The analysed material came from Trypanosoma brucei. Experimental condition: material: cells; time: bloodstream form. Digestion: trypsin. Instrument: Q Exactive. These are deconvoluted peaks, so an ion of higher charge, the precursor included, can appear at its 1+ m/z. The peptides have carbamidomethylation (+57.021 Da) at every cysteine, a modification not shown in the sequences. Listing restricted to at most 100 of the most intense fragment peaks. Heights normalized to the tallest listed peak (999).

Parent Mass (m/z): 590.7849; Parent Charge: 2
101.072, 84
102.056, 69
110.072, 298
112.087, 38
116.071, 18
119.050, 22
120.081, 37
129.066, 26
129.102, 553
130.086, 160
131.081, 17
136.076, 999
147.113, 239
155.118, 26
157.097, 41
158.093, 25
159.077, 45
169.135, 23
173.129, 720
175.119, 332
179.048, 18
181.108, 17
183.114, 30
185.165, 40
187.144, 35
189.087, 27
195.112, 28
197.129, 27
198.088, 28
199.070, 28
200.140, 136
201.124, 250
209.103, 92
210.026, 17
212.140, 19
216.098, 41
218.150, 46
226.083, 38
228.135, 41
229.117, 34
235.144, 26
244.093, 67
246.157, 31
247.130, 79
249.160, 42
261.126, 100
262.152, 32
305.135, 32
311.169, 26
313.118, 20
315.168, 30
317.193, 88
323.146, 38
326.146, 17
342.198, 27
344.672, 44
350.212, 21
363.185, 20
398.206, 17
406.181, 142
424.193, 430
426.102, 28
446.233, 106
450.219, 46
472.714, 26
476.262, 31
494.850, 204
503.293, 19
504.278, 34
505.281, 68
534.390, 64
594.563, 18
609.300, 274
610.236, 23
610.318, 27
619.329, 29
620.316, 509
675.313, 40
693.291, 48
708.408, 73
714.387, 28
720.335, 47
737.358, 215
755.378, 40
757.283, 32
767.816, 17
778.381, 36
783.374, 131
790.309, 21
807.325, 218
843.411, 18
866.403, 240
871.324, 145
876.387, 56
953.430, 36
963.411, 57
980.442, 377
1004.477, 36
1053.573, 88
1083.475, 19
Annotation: 101.072 -> immonium Q, 102.056 -> immonium E, 112.087 -> immonium R-NH3, 136.076 -> immonium Y, 158.093 -> y1-NH3, 173.129 -> a2, 175.119 -> y1, 183.114 -> b2-H2O, 201.124 -> b2, 246.157 -> y2, 315.168 -> b3, 317.193 -> y3, 446.233 -> y4, 609.300 -> y5, 720.335 -> y6-NH3, 737.358 -> y6, 866.403 -> y7, 963.411 -> y8-NH3, 980.442 -> y8
Top hit: SLNEQYEAAR
Assignment confidence: very strong, 99%
PTMs: none
Formula: C49H77N15O19
Calculated mass: 1179.5520 Da
Error: +2.7 ppm
Source protein: Antigenic protein, putative (Tb04.29M18.750, Q583I6)
Measured neutral mass: 1179.555 Da